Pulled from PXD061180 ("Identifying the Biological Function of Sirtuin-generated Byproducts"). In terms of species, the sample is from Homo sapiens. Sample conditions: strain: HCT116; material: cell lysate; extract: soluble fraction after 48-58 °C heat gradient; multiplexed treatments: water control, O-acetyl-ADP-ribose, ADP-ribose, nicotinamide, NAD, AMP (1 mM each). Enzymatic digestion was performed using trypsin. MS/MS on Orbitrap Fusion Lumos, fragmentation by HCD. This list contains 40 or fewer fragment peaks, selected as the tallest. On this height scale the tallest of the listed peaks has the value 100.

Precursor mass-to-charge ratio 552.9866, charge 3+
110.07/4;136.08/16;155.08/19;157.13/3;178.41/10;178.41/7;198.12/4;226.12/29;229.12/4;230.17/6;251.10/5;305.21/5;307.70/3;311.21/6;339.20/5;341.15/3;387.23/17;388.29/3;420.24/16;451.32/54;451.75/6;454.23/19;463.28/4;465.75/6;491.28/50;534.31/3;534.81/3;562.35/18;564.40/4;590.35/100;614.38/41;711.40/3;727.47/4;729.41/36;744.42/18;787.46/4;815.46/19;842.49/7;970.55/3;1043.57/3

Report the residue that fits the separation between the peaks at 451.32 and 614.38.
The separation is 163.06, consistent with tyrosine (Y) at residue mass 163.06.

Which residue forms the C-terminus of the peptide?
K, that is, lysine.

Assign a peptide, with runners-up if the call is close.
[+304.2071]-DAVPGALDYK[+304.2071]
Conf.: very high, 99%

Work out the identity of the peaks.
136.08 -> imm. Y | 155.08 -> internal PG | 226.12 -> internal PGA | 229.12 -> internal LD | 305.21 -> cleaved tag | 307.70 -> y(2)^2+ | 339.20 -> internal PGAL | 420.24 -> b(1) | 451.32 -> y(1) | 454.23 -> internal PGALD | 463.28 -> a(2) | 491.28 -> b(2) | 534.31 -> y(7)^2+ | 534.81 -> y(7)^2+ isotope | 562.35 -> a(3) | 590.35 -> b(3) | 614.38 -> y(2) | 711.40 -> y(3)-H2O | 729.41 -> y(3) | 744.42 -> b(5) | 787.46 -> a(6) | 815.46 -> b(6) | 842.49 -> y(4) | 970.55 -> y(6) | 1043.57 -> b(8)

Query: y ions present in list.
y1, y2, y3, y4, y6 and y7.

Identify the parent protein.
Alpha-actinin-4 (ACTN4, O43707), residues 890 to 899.

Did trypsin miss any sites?
The peptide contains none.